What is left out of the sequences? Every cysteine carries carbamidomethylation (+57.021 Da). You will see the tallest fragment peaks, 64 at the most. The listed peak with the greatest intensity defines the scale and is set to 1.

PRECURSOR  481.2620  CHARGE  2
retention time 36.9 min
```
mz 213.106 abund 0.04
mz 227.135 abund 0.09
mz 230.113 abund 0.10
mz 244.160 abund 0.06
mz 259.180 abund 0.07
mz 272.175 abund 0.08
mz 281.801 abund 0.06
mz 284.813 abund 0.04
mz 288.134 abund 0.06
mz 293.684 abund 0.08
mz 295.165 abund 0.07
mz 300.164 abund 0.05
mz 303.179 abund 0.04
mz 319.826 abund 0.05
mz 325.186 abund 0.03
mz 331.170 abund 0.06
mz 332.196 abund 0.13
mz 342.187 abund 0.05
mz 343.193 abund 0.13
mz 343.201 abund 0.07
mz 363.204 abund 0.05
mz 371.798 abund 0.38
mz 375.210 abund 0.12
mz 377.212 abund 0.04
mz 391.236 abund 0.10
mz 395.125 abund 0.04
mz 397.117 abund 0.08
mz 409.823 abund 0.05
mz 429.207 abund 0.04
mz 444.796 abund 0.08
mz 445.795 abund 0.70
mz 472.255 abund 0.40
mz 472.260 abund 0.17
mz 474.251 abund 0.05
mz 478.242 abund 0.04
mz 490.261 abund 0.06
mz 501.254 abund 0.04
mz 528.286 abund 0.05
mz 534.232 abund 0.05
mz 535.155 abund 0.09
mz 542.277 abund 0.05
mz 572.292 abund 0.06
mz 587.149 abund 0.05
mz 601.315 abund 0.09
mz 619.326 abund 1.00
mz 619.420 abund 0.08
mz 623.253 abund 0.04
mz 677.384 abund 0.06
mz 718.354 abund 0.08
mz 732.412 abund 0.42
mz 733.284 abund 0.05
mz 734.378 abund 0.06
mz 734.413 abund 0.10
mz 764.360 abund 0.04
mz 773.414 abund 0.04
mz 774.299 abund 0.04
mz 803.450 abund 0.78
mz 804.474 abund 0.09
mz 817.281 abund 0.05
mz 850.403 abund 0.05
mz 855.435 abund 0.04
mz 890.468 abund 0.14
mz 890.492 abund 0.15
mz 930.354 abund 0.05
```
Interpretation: ASALFPMPK
Match probability: 99%
Mods: none
Formula: C45H72N10O11S
Theoretical neutral mass: 960.5103 Da
Precursor error: -0.9 ppm
Matched intensity: 48%
Backbone bonds with an ion: 7 of 8
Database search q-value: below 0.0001
Source protein: Undecaprenyl-phosphate beta-N-acetyl-D-fucosaminephosphotransferase (CCNA_01553, A0A0H3C8D9)
Position in protein: 46-54
Measured neutral mass: 960.509 Da
Residues whose order the peaks leave open: P8-K9
Annotated peaks: 375.21 is y3; 472.26 is y4; 619.33 is y5; 732.41 is y6; 803.45 is y7; 890.49 is y8; 230.11 is b3; 343.20 is b4; 490.26 is b5; 718.35 is b7; 227.14 is y2-NH3; 325.19 is b4-H2O; 472.26 is b5-H2O; 332.20 is internal ALF

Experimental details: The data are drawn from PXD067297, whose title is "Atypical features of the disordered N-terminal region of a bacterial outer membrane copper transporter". The sample comes from Caulobacter vibrioides NA1000. Sample details: strain: NA1000; medium: PYE. Digestion: trypsin. The instrument was timsTOF Pro.